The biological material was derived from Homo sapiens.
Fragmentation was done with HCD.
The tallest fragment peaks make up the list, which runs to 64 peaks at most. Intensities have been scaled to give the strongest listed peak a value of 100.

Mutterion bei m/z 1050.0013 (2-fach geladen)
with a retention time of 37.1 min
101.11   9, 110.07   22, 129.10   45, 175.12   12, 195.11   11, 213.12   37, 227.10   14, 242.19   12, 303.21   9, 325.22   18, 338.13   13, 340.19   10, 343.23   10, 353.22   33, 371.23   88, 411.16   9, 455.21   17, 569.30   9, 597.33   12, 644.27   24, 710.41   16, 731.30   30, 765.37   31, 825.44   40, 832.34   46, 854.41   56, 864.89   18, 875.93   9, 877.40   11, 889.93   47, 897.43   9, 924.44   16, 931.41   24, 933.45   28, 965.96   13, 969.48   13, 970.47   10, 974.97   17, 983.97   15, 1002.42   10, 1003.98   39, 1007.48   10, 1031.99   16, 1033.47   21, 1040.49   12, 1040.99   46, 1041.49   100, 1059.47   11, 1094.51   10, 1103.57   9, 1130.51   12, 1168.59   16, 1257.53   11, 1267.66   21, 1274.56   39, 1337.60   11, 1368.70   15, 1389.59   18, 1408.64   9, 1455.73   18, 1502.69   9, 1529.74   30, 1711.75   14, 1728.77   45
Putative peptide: KIEPELDGSAQVTSHDASTN (99%)
Elemental formula: C86H139N25O36
Explained intensity: 71%
Bond coverage: 15 of 19
Source protein: Glucose-6-phosphate isomerase (GPI, P06744)
Organism: Homo sapiens
Residues the ladder does not order: K1-I2, P4-E5, G8-S9, H15-D16
Fragment annotation: 644.27 = y6 | 731.30 = y7 | 832.34 = y8 | 931.41 = y9 | 1059.47 = y10 | 1130.51 = y11 | 1274.56 = y13 | 1389.59 = y14 | 1502.69 = y15 | 1728.77 = y17 | 864.89 = y17++ | 242.19 = b2 | 371.23 = b3 | 597.33 = b5 | 710.41 = b6 | 825.44 = b7 | 969.48 = b9 | 1168.59 = b11 | 1267.66 = b12 | 1368.70 = b13 | 1455.73 = b14 | 854.41 = b16++ | 889.93 = b17++ | 933.45 = b18++ | 983.97 = b19++ | 1257.53 = y13-NH3 | 1711.75 = y17-NH3 | 353.22 = b3-H2O | 924.44 = b18-H2O++ | 974.97 = b19-H2O++ | 101.11 = a1 | 343.23 = a3 | 1040.99 = parent-H2O++ | 1041.49 = parent-NH3++ | 227.10 = internal EP | 340.19 = internal IEP | 411.16 = internal SHDA | 455.21 = internal PELD | 110.07 = imm. H